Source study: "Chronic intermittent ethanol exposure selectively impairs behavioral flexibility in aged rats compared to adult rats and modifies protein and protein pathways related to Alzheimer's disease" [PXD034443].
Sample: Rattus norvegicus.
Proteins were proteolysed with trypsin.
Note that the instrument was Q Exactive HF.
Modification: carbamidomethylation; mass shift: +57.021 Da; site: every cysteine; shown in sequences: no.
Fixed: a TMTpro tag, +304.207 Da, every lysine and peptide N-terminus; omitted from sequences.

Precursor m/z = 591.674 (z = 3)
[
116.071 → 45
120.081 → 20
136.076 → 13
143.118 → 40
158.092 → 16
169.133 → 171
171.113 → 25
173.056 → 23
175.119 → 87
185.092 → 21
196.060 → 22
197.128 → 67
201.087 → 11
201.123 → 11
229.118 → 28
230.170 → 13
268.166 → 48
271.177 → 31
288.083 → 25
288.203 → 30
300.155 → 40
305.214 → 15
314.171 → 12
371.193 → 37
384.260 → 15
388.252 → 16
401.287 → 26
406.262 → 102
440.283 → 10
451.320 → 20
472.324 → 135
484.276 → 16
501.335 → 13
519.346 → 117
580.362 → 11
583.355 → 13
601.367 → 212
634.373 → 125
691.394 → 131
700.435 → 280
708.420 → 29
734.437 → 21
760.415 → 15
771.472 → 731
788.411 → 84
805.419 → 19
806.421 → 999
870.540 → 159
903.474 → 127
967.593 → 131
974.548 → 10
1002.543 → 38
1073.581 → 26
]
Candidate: TLDGDPVAVEALLR
ID confidence: firm
Not ruled out: none found
Molecular formula: C72[13C]7H134N18[15N]2O25; Monoisotopic mass: 1772.0005 Da; Intensity explained: 94%; Bonds covered: 13 of 13; Neutral mass: 1772.000 Da
Assigned peaks: y1 (175.12); y2 (288.20); y3 (401.29); y4 (472.32); y5 (601.37); y6 (700.44); y7 (771.47); y8 (870.54); y9 (967.59); b1 (406.26); b2 (519.35); b3 (634.37); b4 (691.39); b5 (806.42); b6 (903.47); b7 (1002.54); b8 (1073.58); y1-NH3 (158.09); y2-NH3 (271.18); y3-NH3 (384.26); y5-H2O (583.36); b2-H2O (501.34); b5-H2O (788.41); a7 (974.55); int. VA-CO (143.12); int. PV-CO (169.13); int. VA (171.11); int. DG (173.06); int. PV (197.13); int. EA (201.09); int. LD-CO (201.12); int. LD (229.12); int. PVA (268.17); int. DGD (288.08); int. AVE (300.16); int. EAL (314.17); int. AVEA (371.19); intact tag (305.21)